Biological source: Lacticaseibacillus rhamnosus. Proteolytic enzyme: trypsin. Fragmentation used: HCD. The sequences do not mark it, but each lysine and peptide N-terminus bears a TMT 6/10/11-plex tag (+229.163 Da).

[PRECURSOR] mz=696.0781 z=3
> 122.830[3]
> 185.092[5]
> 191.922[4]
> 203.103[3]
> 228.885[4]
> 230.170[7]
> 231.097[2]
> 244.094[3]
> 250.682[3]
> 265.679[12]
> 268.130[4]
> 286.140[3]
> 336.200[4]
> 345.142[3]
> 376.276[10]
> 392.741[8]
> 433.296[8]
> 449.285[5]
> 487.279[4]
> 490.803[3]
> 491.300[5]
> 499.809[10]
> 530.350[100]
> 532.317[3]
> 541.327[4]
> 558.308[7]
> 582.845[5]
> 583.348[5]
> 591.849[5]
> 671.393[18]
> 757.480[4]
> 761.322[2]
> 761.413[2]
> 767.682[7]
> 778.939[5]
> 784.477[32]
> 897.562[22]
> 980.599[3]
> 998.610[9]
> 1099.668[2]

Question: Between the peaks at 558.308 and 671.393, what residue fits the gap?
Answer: The separation is 113.085, consistent with leucine or isoleucine (L/I) at residue mass 113.084.

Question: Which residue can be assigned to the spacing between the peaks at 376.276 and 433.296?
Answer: The observed gap, 57.020, agrees with the residue mass of glycine (G), 57.021.

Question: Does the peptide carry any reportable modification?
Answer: None to report.

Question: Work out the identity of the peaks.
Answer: y1 +K at 376.276; y2 +G at 433.296; y3 +P at 530.350; y3^2+ at 265.679; y5 +NI at 757.480; b3 +AQE at 558.308; b4 +I at 671.393; b5 +L at 784.477; b6 +I at 897.562; b7 +T at 998.610; b7-18 at 980.599; internal TT-18 at 185.092; internal TT at 203.103; internal TE at 231.097; internal EN at 244.094; internal TEN at 345.142; whole tag at 230.170

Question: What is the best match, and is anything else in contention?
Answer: AQEILITTTENIPGK [99%]